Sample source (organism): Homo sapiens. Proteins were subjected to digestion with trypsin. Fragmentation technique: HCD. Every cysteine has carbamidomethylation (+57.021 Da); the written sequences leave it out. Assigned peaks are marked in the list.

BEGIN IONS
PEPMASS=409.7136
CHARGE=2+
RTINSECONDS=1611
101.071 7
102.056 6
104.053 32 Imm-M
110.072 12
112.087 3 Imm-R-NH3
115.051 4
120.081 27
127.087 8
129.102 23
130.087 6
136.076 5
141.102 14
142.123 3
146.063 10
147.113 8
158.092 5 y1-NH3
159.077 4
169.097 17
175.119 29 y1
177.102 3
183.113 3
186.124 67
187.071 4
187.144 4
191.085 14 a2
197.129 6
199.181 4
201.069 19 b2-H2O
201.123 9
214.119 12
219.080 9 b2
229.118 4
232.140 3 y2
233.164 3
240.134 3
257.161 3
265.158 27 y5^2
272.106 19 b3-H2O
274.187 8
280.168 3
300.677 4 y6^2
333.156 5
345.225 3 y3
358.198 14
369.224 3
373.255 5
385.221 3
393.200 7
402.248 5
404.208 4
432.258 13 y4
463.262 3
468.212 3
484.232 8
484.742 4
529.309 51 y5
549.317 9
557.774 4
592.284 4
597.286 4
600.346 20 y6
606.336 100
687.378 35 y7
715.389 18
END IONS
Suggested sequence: MSAPSLGR (very strong, 99%)
PTMs: none
Calculated monoisotopic mass: 817.4116 Da
Precursor mass error: +1.3 ppm
Protein: Activating molecule in BECN1-regulated autophagy protein 1 (AMBRA1, Q9C0C7)
Neutral mass: 817.413 Da